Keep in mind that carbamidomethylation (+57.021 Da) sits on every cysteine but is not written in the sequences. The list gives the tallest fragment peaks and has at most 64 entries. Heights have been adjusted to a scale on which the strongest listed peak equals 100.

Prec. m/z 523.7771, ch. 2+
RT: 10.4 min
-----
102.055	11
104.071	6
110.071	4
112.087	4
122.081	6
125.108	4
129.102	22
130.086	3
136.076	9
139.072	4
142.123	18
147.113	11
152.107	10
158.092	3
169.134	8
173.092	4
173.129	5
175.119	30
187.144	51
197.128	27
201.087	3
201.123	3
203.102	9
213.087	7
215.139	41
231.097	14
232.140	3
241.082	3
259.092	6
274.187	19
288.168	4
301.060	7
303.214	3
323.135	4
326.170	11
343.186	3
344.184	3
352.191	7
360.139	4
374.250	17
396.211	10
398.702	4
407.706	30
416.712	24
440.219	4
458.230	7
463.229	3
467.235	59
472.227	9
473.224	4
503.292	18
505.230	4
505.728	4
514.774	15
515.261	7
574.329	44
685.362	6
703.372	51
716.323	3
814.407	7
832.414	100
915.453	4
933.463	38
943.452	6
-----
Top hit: LTEEAEAKR
Reliability: confident
PTMs: none
Theoretical neutral mass: 1045.5404 Da
Cleavages seen: 8 of 8
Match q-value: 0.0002
Fragment annotation:
mz,ion
175.12,y1
303.21,y2
374.25,y3
503.29,y4
574.33,y5
703.37,y6
352.19,y6^2
832.41,y7
416.71,y7^2
933.46,y8
467.24,y8^2
215.14,b2
344.18,b3
473.22,b4
158.09,y1-NH3
685.36,y6-H2O
343.19,y6-H2O^2
814.41,y7-H2O
407.71,y7-H2O^2
915.45,y8-H2O
458.23,y8-H2O^2
197.13,b2-H2O
326.17,b3-H2O
187.14,a2
514.77,precursor-H2O^2
515.26,precursor-NH3^2
173.09,internal EA-CO
201.09,internal EA
203.10,internal TE-CO
213.09,internal TE-H2O
231.10,internal TE
241.08,internal EE-H2O
259.09,internal EE
360.14,internal TEE
102.06,E immonium
112.09,R-NH3 immonium

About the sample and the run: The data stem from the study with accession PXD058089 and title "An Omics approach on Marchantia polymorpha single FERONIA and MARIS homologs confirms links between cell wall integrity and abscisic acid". In terms of species, the sample is from Marchantia polymorpha. Sample conditions: run type: fraction series; material: thallus with rhizoids; pooled conditions: Tak-1, Tak-2, Mpfer-1, Mpmri-1; extract: strong cation exchange fractionation; fraction: SCX fraction 6. The digest was prepared with trypsin. Instrument and fragmentation method: Q Exactive Plus, HCD.